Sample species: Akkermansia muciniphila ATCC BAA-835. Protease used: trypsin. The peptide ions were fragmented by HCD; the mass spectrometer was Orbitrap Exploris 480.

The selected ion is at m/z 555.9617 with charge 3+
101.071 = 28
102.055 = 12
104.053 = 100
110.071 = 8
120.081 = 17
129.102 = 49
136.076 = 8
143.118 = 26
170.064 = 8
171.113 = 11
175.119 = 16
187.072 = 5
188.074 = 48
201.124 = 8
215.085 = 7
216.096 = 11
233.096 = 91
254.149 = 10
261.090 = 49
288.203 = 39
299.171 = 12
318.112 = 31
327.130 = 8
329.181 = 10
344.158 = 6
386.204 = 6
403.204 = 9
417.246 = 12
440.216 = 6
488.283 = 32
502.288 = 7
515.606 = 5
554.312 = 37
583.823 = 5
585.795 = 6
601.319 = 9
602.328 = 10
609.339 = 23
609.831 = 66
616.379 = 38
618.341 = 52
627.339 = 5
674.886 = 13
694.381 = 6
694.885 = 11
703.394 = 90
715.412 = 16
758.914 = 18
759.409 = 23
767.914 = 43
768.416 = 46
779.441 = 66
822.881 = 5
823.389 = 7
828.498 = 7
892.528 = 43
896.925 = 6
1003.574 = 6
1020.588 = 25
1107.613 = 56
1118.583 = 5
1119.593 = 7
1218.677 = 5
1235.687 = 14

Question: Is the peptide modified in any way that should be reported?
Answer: The answer is no.

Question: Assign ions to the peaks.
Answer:
m/z 175.119: y1
m/z 288.203: y2
m/z 417.246: y3
m/z 488.283: y4
m/z 616.379: y5
m/z 779.441: y6
m/z 892.528: y7
m/z 1020.588: y8
m/z 1107.613: y9
m/z 554.312: y9(2+)
m/z 618.341: y10(2+)
m/z 674.886: y11(2+)
m/z 703.394: y12(2+)
m/z 767.914: y13(2+)
m/z 261.090: b2
m/z 318.112: b3
m/z 609.339: y10-H2O(2+)
m/z 609.831: y10-NH3(2+)
m/z 694.885: y12-NH3(2+)
m/z 758.914: y13-H2O(2+)
m/z 759.409: y13-NH3(2+)
m/z 233.096: a2
m/z 143.118: int(GI-CO)
m/z 171.113: int(GI)
m/z 187.072: int(EG)
m/z 216.096: int(QS)
m/z 299.171: int(GIQ)
m/z 329.181: int(IQS)
m/z 344.158: int(QSQ)
m/z 386.204: int(GIQS)
m/z 101.071: imm Q
m/z 102.055: imm E
m/z 104.053: imm M
m/z 136.076: imm Y
m/z 768.416: y13(2+)+i

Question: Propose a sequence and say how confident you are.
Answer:
1. MEGIQSQLYKAELR 99%